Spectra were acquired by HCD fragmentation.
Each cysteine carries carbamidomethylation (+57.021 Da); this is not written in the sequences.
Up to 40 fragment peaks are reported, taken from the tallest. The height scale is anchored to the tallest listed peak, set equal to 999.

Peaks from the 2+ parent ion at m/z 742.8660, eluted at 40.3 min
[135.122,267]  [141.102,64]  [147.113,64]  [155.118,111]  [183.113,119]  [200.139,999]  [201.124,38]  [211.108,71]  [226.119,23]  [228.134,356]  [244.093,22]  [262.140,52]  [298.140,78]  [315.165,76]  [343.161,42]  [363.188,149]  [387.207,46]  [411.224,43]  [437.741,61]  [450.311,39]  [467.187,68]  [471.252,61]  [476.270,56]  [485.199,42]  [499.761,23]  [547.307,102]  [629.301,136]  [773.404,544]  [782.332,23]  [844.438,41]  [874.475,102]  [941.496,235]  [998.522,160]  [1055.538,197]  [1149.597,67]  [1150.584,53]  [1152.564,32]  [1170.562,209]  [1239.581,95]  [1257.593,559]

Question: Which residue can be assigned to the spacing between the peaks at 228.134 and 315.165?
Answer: Here the gap is 87.031, a match for serine (S) with its residue mass of 87.032.

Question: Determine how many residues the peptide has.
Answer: A total of 15 residues.

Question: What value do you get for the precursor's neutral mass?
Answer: 1483.717 Da, calculated as (m/z − 1.00728) × 2.

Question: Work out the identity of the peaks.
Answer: y1 (147.113) | y2 (262.140) | y3 (363.188) | y4 (476.270) | y5 (547.307) | y7 (773.404) | y7(2+) (387.207) | y8 (844.438) | y9 (941.496) | y9(2+) (471.252) | y10 (998.522) | y10(2+) (499.761) | y11 (1055.538) | y12 (1170.562) | y13 (1257.593) | y13(2+) (629.301) | b2 (228.134) | b3 (315.165) | y12-18 (1152.564) | y13-18 (1239.581) | b2-17 (211.108) | b3-17 (298.140) | a2 (200.139) | internal IS-18 (183.113) | internal IS (201.124) | internal GPA (226.119) | internal PEAI (411.224)

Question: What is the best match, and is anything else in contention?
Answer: {"NISN[+0.9840]GGPAPEAITDK": "99%"}

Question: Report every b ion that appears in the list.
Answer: b2 and b3.

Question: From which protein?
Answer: Phosphoglucomutase-1 (PGM1, P36871), residues 132 to 146.

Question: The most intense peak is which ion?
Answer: Identity of m/z 200.139: a2 - the first 2 residues (NI), charge 1+, minus CO.

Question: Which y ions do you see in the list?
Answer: y1, y2, y3, y4, y5, y7, y8, y9, y10, y11, y12 and y13.